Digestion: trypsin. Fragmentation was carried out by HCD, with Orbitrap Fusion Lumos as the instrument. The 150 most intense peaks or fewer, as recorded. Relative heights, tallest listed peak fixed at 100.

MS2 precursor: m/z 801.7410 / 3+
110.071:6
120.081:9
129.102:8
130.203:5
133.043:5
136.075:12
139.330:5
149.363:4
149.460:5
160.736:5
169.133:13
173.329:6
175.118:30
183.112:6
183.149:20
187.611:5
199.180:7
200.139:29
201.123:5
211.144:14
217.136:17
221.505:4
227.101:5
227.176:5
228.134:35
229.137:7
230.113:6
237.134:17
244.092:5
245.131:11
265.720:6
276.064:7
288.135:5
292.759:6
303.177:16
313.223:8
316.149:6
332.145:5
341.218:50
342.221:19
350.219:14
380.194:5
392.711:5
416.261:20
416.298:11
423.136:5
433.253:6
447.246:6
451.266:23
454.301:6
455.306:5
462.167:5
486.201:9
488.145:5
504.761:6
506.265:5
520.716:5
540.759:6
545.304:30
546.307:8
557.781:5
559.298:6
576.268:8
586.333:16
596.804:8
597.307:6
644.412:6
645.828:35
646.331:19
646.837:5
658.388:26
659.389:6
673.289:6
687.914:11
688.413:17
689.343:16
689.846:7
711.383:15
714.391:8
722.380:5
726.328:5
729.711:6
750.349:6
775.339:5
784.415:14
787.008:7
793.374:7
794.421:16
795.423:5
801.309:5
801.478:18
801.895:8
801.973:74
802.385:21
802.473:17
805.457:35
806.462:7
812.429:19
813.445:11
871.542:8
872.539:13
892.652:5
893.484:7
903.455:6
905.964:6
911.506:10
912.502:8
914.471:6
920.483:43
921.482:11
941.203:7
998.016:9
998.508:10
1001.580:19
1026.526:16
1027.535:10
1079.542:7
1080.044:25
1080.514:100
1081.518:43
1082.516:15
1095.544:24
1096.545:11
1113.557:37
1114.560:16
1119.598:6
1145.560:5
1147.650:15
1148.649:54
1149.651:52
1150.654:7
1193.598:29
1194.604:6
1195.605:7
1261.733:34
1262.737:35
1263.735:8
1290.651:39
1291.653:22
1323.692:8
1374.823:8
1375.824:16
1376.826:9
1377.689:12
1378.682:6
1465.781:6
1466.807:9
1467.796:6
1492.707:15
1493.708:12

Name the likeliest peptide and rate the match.
VHLTPYTVDSPIC(cam)DFLELQR (very strong)

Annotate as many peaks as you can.
y1 +R = 175.118, y2 +Q = 303.177, y3 +L = 416.261, y4 +E = 545.304, y5 +L = 658.388, y6 +F = 805.457, y7 +D = 920.483, y8 +C(cam) = 1080.514, y8²⁺ = 540.759, y9 +I = 1193.598, y10 +P = 1290.651, y10²⁺ = 645.828, y11 +S = 1377.689, y11²⁺ = 689.343, y12 +D = 1492.707, b2 +VH = 237.134, b3 +L = 350.219, b4 +T = 451.266, b6 +PY = 711.383, b7 +T = 812.429, b8 +V = 911.506, b9 +D = 1026.526, b10 +S = 1113.557, b12 +PI = 1323.692, y7-NH3 = 903.455, b4-H2O = 433.253, b7-H2O = 794.421, b8-H2O = 893.484, b8-H2O²⁺ = 447.246, b9-H2O²⁺ = 504.761, b10-H2O = 1095.544, b11-H2O²⁺ = 596.804, int. TV-H2O = 183.112, int. PI-CO = 183.149, int. TV = 201.123, int. PI = 211.144, int. C(cam)D = 276.064, int. TVD = 316.149, int. C(cam)DF = 423.136, int. PIC(cam)D = 486.201, int. PYTVD = 576.268, immonium H = 110.071, immonium F = 120.081, immonium C(cam) = 133.043, immonium Y = 136.075, y4 iso1 = 546.307, b11-H2O²⁺ iso1 = 597.307, y10²⁺ iso1 = 646.331, y10²⁺ iso2 = 646.837, y5 iso1 = 659.389, y11²⁺ iso1 = 689.846, b7-H2O iso1 = 795.423, y6 iso1 = 806.462, b8 iso1 = 912.502, y7 iso1 = 921.482, b9 iso1 = 1027.535, y8 iso1 = 1081.518, y8 iso2 = 1082.516, b10-H2O iso1 = 1096.545, b10 iso1 = 1114.560, y9 iso1 = 1194.604, y9 iso2 = 1195.605, y10 iso1 = 1291.653, y11 iso1 = 1378.682, y12 iso1 = 1493.708

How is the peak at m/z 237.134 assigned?
m/z 237.134 is assigned as b2, that is, the first 2 residues (VH), charge 1+.

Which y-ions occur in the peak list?
y1, y2, y3, y4, y5, y6, y7, y8, y9, y10, y11 and y12.